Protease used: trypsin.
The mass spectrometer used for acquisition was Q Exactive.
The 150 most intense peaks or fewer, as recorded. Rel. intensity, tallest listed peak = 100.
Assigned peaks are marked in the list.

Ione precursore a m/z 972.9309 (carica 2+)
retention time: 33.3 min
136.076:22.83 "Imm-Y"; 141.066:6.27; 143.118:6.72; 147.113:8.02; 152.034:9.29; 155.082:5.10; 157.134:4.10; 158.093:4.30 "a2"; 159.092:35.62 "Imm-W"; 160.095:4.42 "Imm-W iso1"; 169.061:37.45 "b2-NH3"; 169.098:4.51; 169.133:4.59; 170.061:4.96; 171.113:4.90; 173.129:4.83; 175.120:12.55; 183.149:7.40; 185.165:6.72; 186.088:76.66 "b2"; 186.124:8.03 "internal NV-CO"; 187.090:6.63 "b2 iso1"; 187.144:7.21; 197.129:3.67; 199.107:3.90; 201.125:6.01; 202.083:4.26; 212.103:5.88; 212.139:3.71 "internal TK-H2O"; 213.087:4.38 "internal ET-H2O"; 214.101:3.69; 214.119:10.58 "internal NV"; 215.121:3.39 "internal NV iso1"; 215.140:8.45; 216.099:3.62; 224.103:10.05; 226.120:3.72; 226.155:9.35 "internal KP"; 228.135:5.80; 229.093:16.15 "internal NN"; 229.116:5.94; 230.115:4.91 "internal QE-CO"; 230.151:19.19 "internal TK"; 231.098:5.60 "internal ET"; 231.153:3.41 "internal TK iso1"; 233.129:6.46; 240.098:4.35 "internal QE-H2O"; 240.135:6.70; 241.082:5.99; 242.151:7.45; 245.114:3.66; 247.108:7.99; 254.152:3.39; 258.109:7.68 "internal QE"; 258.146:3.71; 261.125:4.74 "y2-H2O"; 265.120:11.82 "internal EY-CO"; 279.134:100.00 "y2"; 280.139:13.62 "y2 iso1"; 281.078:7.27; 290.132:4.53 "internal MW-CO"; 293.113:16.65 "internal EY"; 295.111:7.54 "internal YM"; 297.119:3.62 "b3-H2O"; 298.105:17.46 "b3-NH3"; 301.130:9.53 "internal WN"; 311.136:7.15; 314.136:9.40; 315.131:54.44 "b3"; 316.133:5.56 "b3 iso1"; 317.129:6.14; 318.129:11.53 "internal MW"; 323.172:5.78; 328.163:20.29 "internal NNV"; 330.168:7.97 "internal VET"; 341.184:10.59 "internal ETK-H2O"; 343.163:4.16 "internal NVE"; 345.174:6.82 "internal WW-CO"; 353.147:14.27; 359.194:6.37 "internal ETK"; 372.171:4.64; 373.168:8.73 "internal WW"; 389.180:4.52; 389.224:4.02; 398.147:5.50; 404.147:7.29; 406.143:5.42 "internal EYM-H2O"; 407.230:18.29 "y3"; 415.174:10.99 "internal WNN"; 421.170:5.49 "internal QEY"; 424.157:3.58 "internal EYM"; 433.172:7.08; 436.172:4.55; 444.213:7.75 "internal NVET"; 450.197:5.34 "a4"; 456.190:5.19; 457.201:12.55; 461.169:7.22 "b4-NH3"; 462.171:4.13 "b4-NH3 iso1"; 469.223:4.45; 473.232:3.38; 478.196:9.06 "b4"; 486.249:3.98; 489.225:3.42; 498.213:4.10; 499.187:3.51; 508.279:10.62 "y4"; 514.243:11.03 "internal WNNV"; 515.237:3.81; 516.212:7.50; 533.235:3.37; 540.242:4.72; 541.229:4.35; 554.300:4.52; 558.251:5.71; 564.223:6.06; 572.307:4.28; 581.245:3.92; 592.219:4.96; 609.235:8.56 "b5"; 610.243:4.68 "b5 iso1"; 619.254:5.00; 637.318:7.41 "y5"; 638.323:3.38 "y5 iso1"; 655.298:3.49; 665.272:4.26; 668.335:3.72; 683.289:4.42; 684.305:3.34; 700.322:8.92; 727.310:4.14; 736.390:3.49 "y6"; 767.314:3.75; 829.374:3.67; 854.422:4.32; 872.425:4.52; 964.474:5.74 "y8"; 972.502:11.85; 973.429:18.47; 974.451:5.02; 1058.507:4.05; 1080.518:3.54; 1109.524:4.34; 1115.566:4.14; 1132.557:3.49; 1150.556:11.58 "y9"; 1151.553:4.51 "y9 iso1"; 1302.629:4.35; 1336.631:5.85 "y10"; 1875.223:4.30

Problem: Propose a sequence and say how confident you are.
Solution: GQEYMWWNNVETKPY, probability 0.99